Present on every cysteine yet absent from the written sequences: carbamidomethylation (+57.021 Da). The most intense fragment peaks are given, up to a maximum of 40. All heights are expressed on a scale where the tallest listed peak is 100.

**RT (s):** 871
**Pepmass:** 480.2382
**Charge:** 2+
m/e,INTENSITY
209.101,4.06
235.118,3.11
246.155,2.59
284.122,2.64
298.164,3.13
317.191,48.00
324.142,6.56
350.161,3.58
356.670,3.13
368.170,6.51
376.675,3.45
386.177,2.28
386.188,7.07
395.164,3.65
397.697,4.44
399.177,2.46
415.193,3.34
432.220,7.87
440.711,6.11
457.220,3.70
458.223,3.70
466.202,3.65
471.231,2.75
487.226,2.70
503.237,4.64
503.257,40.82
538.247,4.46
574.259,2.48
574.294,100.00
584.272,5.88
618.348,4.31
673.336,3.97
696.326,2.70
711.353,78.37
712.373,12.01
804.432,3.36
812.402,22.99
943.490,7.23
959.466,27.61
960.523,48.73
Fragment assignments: 246.155 y2, 317.191 y3, 432.220 y4, 503.257 y5, 574.294 y6, 711.353 y7, 812.402 y8, 386.177 b3, 457.220 b4, 415.193 y4-NH3, 397.697 y8-H2O++, 368.170 b3-H2O, 471.231 precursor-H2O++, 959.466 precursor, 395.164 internal-HAAD
Suggested sequence: FTHAADAAR, probability 99%
Molecular formula: C41H62N14O13; Error: -0.2 ppm; Share of listed intensity explained: 70%; Cleavages seen: 7 of 8; Taxon: Caulobacter vibrioides; Cleavage: one end was not made by the enzyme; Stretches of unproven order: A8-R9

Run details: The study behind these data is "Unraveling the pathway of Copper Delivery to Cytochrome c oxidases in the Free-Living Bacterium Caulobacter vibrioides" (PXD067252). This sample is of Caulobacter vibrioides NA1000 origin. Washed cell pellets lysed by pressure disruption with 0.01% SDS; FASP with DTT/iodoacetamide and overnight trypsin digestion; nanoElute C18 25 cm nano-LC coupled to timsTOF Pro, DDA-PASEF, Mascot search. Sample conditions: strain: NA1000; material: whole cells. The digestion used trypsin. Data acquired on timsTOF Pro.